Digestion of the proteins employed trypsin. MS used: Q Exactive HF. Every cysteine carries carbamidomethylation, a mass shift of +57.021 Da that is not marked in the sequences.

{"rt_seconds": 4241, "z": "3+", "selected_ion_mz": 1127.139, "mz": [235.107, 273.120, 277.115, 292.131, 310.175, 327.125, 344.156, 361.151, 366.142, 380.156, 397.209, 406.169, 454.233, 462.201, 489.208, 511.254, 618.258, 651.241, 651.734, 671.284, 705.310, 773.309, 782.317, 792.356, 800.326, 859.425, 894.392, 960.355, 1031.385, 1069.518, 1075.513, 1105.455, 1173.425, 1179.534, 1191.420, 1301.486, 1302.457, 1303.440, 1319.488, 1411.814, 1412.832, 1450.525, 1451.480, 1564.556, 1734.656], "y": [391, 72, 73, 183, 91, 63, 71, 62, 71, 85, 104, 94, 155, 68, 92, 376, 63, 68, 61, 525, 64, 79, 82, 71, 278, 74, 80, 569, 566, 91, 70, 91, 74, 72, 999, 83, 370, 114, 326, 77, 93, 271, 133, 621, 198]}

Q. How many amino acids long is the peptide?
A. Peptide length = 29 residues.

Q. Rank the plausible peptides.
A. YAGNTQFEIFHSSYGINMQCACECGGSYK
Confidence in the match: 0.99
Could also be: -

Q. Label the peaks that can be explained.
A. 235.107 = b2, 273.120 = int GNT, 292.131 = b3, 310.175 = y2, 344.156 = int NTQ, 397.209 = y3, 406.169 = b4, 454.233 = y4, 489.208 = b5-H2O, 511.254 = y5, 618.258 = b6-NH3, 651.241 = y11-H2O++, 651.734 = y11-NH3++, 671.284 = y6, 782.317 = y7-H2O, 800.326 = y7, 960.355 = y8, 1031.385 = y9, 1173.425 = y10-H2O, 1191.420 = y10, 1301.486 = y11-H2O, 1302.457 = y11-NH3, 1319.488 = y11, 1450.525 = y12, 1564.556 = y13, 1734.656 = y15

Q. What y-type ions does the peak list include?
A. y2, y3, y4, y5, y6, y7, y8, y9, y10, y11, y12, y13 and y15.